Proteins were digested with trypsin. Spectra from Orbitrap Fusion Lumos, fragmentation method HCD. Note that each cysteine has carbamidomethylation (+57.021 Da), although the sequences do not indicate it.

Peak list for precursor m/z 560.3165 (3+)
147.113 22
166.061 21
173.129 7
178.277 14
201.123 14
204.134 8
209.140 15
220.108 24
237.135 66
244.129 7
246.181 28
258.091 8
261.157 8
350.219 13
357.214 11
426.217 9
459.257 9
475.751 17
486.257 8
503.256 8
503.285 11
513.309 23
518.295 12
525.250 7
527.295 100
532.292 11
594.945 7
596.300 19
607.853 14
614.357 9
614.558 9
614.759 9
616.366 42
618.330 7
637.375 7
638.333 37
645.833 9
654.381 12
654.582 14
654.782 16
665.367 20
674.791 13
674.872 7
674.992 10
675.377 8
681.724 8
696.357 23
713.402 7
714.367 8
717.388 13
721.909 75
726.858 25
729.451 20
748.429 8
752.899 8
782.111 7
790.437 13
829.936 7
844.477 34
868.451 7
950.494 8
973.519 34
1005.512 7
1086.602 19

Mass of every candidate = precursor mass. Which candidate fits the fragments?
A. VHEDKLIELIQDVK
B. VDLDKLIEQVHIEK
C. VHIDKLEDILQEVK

C, sequence VHIDKLEDILQEVK.

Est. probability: 99%
Peak identities: y13+++ (527.295) | y12++ (721.909) | b2 (237.135) | y5 (616.366) | y7 (844.477) | y8 (973.519) | y2 (246.181) | y1 (147.113) | y11++ (665.367) | y6 (729.451) | y9 (1086.602) | b8++ (475.751) | a2 (209.140) | y10++ (607.853) | y13++ (790.437) | b12++ (717.388) | b3 (350.219) | b9++ (532.292) | y3-H2O (357.214) | y4 (503.285) | b8 (950.494) | y4-NH3 (486.257) | int(DK) (244.129) | y12-NH3++ (713.402)